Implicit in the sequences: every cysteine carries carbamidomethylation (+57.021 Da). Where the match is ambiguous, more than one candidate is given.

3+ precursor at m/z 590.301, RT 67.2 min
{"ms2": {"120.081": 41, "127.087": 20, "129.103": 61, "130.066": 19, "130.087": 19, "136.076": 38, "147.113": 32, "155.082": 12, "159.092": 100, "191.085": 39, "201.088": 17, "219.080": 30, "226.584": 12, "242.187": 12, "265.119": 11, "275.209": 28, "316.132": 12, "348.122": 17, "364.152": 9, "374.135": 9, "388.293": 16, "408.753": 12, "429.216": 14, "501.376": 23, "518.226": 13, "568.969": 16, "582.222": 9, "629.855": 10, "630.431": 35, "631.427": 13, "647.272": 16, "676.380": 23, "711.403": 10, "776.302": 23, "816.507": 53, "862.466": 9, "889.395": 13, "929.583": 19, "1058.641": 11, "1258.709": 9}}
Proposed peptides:
1) M(ox)AEYAEELWELLKK, probability 99%
Modified residues: oxidation on M1
Molecular formula: C81H125N17O25S
Theoretical neutral mass: 1767.8753 Da
Bond coverage: 10 of 13
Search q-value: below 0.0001
Labelled peaks:
129.103,y_1-H2O
130.087,y_1-NH3
136.076,imm. Y
147.113,y_1
155.082,b_2-CH4SO
159.092,imm. W
191.085,a_2
201.088,internal-AE
219.080,b_2
242.187,internal-LK
275.209,y_2
316.132,internal-WE
348.122,b_3
364.152,internal-AEY
388.293,y_3
408.753,y_6++
429.216,internal-ELW
501.376,y_4
518.226,b_5-CH4SO
568.969,p-CH4SO+++
582.222,b_5
629.855,y_10++
647.272,b_6-CH4SO
816.507,y_6
889.395,b_8-CH4SO
929.583,y_7
1258.709,y_10

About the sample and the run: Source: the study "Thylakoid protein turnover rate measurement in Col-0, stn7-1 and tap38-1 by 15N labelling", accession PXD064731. Derived from Arabidopsis thaliana. Experimental condition: strain: Col-0; genotype: wild type; treatment: 15N metabolic labelling. Digestion enzyme: trypsin. Mass spectrometer: Orbitrap Exploris 240. Fragmentation method: HCD.